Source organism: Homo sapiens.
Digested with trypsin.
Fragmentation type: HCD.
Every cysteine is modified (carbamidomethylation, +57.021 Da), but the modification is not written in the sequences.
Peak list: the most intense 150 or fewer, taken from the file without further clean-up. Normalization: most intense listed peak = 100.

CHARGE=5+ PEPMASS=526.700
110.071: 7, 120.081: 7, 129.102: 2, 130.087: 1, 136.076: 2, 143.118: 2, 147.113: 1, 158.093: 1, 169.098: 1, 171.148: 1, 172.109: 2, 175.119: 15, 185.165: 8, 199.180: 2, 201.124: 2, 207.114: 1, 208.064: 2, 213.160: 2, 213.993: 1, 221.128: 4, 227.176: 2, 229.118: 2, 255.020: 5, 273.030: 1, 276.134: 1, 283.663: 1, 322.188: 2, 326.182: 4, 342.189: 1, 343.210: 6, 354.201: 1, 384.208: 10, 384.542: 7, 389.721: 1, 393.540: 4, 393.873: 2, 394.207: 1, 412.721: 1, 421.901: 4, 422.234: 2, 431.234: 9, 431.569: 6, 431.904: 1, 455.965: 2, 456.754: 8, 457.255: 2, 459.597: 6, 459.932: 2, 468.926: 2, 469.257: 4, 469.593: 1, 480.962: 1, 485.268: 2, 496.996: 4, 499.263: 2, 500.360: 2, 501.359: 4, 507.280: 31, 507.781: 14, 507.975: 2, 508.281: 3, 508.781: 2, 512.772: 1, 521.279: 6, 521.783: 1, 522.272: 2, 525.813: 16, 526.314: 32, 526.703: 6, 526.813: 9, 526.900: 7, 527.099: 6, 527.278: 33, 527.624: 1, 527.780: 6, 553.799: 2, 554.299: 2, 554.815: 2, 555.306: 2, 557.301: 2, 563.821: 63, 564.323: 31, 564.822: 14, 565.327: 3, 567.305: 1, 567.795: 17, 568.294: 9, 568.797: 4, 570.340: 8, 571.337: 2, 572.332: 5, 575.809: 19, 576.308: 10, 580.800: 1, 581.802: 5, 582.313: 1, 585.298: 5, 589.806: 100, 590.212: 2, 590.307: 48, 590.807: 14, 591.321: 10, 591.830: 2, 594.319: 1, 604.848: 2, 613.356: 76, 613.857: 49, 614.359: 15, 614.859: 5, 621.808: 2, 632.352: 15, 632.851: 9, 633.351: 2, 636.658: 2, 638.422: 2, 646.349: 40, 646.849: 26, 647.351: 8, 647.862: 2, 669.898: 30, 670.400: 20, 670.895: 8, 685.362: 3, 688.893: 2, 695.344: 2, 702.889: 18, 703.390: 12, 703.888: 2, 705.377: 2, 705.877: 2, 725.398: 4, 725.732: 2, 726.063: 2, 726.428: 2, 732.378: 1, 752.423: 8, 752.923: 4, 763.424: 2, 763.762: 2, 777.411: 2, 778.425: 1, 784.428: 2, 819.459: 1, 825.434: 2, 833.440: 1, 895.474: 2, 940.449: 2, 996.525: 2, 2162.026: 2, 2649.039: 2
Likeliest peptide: ALDREQRATHLLVLTARDGGLPAR (99%)
Modified residues: none
Formula: C112H193N39O34
Monoisotopic mass: 2628.4572 Da
Bonds covered: 13 of 23
Protein match: Protocadherin alpha-C1 (PCDHAC1, Q9H158)
Position in protein: 190-213
Organism: Homo sapiens
Stretches of unproven order: A1-E5, Q6-T9, A16-R17, P22-A23
Identified fragments: y1+ at 175.119 | y3+ at 343.210 | y3++ at 172.109 | y6+ at 570.340 | y7+ at 685.362 | y9++ at 456.754 | y10++ at 507.280 | y11++ at 563.821 | y12++ at 613.356 | y13++ at 669.898 | b5+ at 585.298 | b9++ at 521.279 | b10++ at 589.806 | b10+++ at 393.540 | b11++ at 646.349 | b11+++ at 431.234 | b12++ at 702.889 | b12+++ at 468.926 | b13++ at 752.423 | b20+++ at 725.398 | y1-NH3+ at 158.093 | y3-NH3+ at 326.182 | y8-NH3++ at 412.721 | y9-NH3+ at 895.474 | y10-NH3+ at 996.525 | y11-H2O++ at 554.815 | y11-NH3++ at 555.306 | y12-NH3++ at 604.848 | b6-H2O+ at 695.344 | b10-H2O++ at 580.800 | prec^5 at 526.703 | internal PA at 169.098 | internal LV-CO at 185.165 | internal LL-CO at 199.180 | internal LD-CO at 201.124 | internal LV at 213.160 | internal LL at 227.176 | internal LD at 229.118 | internal QRAT at 457.255 | immonium H at 110.071 | b10+++ iso1 at 393.873 | b10+++ iso2 at 394.207 | b11+++ iso1 at 431.569 | b11+++ iso2 at 431.904 | y10++ iso1 at 507.781 | y10++ iso2 at 508.281 | y10++ iso3 at 508.781 | b9++ iso1 at 521.783 | prec^5 iso1 at 526.900 | prec^5 iso2 at 527.099 | y11++ iso1 at 564.323 | y11++ iso2 at 564.822 | y11++ iso3 at 565.327 | b10++ iso1 at 590.307 | b10++ iso2 at 590.807 | y12++ iso1 at 613.857 | y12++ iso2 at 614.359 | y12++ iso3 at 614.859 | b11++ iso1 at 646.849 | b11++ iso2 at 647.351 | y13++ iso1 at 670.400 | b12++ iso1 at 703.390 | b12++ iso2 at 703.888 | b20+++ iso1 at 725.732 | b20+++ iso2 at 726.063 | b13++ iso1 at 752.923